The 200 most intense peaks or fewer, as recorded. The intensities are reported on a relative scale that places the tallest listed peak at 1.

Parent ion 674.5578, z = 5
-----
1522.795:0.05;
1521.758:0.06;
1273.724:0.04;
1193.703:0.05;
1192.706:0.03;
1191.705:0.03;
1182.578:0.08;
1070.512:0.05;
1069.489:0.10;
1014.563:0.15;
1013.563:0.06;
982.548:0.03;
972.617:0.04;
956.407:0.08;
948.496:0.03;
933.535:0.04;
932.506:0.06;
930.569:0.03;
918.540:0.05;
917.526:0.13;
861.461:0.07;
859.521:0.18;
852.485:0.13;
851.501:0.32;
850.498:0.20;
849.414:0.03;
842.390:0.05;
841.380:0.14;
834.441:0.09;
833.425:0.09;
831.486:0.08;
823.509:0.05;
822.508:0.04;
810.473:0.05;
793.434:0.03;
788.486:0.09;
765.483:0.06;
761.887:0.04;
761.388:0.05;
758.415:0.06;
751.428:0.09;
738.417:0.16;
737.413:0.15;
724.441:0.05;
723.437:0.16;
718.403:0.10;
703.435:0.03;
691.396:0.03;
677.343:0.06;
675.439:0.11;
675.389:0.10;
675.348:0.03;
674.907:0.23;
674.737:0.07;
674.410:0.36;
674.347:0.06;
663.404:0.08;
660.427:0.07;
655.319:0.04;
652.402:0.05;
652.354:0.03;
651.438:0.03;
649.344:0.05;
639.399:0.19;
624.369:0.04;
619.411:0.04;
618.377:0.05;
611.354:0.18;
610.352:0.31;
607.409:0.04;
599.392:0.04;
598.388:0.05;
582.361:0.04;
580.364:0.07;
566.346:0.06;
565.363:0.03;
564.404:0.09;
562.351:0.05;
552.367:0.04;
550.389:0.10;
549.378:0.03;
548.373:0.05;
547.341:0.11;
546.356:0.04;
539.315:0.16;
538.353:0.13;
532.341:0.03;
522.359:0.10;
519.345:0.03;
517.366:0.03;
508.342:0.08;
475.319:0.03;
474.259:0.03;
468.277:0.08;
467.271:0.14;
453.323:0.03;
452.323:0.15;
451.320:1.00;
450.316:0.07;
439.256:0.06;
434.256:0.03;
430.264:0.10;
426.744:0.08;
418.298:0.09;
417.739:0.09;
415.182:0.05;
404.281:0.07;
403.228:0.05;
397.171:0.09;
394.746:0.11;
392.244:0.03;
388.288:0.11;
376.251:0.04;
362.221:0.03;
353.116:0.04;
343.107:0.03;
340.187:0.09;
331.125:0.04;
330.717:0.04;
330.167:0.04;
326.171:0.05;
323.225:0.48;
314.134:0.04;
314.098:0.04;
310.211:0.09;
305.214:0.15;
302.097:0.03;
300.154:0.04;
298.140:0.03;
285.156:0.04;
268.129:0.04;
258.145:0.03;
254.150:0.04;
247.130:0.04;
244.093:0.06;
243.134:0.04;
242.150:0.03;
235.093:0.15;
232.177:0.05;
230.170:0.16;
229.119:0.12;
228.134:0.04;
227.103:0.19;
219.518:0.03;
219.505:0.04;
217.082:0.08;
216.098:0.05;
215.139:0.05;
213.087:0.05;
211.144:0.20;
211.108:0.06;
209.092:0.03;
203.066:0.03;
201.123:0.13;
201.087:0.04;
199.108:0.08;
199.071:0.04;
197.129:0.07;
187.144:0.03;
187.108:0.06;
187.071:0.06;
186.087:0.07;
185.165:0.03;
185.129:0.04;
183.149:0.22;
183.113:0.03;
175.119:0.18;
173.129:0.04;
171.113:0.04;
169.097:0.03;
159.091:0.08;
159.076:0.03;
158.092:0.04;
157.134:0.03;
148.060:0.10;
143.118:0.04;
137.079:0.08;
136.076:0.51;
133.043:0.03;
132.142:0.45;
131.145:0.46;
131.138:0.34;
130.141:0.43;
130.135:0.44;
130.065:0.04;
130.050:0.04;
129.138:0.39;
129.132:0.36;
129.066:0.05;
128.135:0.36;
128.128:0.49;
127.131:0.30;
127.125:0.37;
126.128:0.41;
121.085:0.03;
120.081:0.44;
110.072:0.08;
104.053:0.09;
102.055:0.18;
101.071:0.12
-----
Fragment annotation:
| m/z | ion |
|---|---|
| 136.076 | imm Y |
| 128.128 | reporter |
| 131.145 | reporter |
| 132.142 | reporter |
| 130.135 | reporter |
| 130.141 | reporter |
| 126.128 | reporter |
| 129.138 | reporter |
| 127.125 | reporter |
| 129.132 | reporter |
| 128.135 | reporter |
| 131.138 | reporter |
| 610.352 | b3 |
| 127.131 | reporter |
| 102.055 | imm E |
| 611.354 | b3 M+1 |
| 175.119 | y1 |
| 723.437 | b4 |
| 539.315 | b2 |
| 305.214 | tag ion |
| 841.380 | y7 |
| 101.071 | imm Q |
| 1069.489 | y9 |
| 110.072 | imm H |
| 137.079 | imm Y M+1 |
| 956.407 | y8 |
| 1182.578 | y10 |
| 1521.758 | y13 |
| 724.441 | b4 M+1 |
| 403.228 | y3 |
| 761.388 | y13++ |
| 810.473 | b5 |
| 842.390 | y7 M+1 |
| 582.361 | a3 |
| 158.092 | y1-NH3 |
| 655.319 | y5 |
| 761.887 | y13++ M+1 |
Likeliest peptide: (tmtpro)-YAAISQDSGLVPIVEPEILLDGEHDIDR (fairly confident, 90%)
Monoisotopic mass: 3367.7472 Da | Error: +1.6 ppm | Matched intensity: 37% | Bonds covered: 12 of 27 | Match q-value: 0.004 | Order not fixed by the main ion series: Y1-A2, Q6-E15, P16-I18, G22-E23, H24-D25, I26-D27

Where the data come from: The sample originates from Arabidopsis thaliana. Experimental condition: material: seedlings; medium: MS solid medium. Peptides were generated by digestion with trypsin. The spectra come from Q Exactive HF, and fragmentation was by HCD.